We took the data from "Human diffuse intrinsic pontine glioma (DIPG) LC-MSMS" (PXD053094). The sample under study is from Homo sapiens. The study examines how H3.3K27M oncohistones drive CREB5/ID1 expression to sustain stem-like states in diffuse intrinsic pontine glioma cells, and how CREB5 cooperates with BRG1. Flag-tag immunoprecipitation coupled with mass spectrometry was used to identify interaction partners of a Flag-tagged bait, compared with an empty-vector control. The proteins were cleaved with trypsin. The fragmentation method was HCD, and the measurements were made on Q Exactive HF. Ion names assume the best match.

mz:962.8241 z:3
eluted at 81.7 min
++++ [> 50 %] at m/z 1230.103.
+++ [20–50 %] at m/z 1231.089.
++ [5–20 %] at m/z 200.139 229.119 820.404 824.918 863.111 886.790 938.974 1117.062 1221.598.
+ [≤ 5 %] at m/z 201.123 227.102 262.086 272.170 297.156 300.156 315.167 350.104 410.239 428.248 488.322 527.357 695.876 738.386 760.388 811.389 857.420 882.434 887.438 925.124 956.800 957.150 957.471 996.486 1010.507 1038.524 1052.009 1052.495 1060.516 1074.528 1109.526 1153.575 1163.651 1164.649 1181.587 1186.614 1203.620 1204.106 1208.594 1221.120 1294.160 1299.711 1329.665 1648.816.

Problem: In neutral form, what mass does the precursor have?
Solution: 2885.450 Da, which is the difference m/z − 1.00728 multiplied by 3.

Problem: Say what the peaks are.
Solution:
488.322,y4
695.876,y11^2
760.388,y12^2 +E
1648.816,y13 +E
824.918,y13^2
882.434,y14^2 +D
938.974,y15^2 +L
996.486,y16^2 +D
1060.516,y17^2 +Q
1117.062,y18^2 +L
1181.587,y19^2 +E
1230.103,y20^2 +P
1294.160,y21^2 +K
1329.665,y22^2 +A
886.790,y22^3
925.124,y23^3 +D
229.119,b2 +LD
300.156,b3 +A
428.248,b4 +K
1010.507,b9
1052.009,y17-17^2
1221.120,y20-18^2
410.239,b4-18
1221.598,b11-17
201.123,a2
956.800,precursor-18^3
957.150,precursor-17^3
200.139,AK internal
227.102,PE internal
315.167,DAK internal

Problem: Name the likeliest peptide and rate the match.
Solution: LDAKPELQDLDEEFRENNIEIVTR
How sure: confident
Other possibilities: none close